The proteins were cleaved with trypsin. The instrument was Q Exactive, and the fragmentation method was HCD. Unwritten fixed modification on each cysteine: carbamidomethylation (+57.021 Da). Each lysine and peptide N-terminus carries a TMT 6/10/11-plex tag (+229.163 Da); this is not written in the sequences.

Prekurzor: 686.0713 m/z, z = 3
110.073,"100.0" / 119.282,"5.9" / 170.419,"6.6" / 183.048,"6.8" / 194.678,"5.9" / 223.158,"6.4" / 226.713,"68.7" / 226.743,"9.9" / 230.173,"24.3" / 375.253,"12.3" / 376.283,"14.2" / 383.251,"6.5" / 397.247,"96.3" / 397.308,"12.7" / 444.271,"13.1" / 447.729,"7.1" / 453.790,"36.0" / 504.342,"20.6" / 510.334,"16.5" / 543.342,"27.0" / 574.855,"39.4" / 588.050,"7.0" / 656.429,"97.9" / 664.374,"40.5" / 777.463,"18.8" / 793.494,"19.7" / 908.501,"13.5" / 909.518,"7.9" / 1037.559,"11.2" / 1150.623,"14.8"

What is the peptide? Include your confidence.
VDVIHILEMLCQK - 0.99

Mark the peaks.
110.073 -> immonium H, 230.173 -> intact tag, 376.283 -> y1, 397.247 -> b5²⁺, 444.271 -> b2, 453.790 -> b6²⁺, 504.342 -> y2, 510.334 -> b7²⁺, 543.342 -> b3, 574.855 -> b8²⁺, 656.429 -> b4, 664.374 -> y3, 777.463 -> y4, 793.494 -> b5, 908.501 -> y5, 909.518 -> y5+i, 1037.559 -> y6, 1150.623 -> y7

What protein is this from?
Probable galactinol--sucrose galactosyltransferase 5 (RFS5, Q9FND9), residues 412 to 424; it is shared, with other genes numbering 3.

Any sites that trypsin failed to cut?
There are none.

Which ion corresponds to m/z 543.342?
m/z 543.342 represents b3, namely the first 3 residues (VDV), charge 1+.

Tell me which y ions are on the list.
y1, y2, y3, y4, y5, y6 and y7.